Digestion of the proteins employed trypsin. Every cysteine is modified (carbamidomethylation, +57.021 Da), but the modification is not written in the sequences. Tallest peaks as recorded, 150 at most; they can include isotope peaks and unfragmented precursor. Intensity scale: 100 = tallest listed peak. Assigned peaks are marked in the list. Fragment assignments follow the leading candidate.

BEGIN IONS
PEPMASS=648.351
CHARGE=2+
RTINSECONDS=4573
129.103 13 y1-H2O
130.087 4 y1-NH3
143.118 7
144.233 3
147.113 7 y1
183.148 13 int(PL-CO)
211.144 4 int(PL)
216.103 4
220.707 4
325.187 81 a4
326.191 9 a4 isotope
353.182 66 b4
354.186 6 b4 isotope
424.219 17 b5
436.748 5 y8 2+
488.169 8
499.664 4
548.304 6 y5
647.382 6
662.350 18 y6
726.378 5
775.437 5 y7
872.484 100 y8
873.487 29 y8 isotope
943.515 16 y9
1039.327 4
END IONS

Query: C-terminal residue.
K = lysine.

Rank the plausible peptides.
1. [-17.0265]-QAGLAPLNSKGEK: 99%

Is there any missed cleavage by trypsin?
1, C-terminal to K10.

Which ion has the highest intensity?
At m/z 872.484: y8, corresponding to the last 8 residues (PLNSKGEK), charge 1+.

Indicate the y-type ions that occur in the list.
y1, y5, y6, y7, y8 and y9.

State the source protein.
HopQ (hopQ, Q3KRW3, Helicobacter pylori), residues 199 to 211 (not unique: other genes encoding it, 25).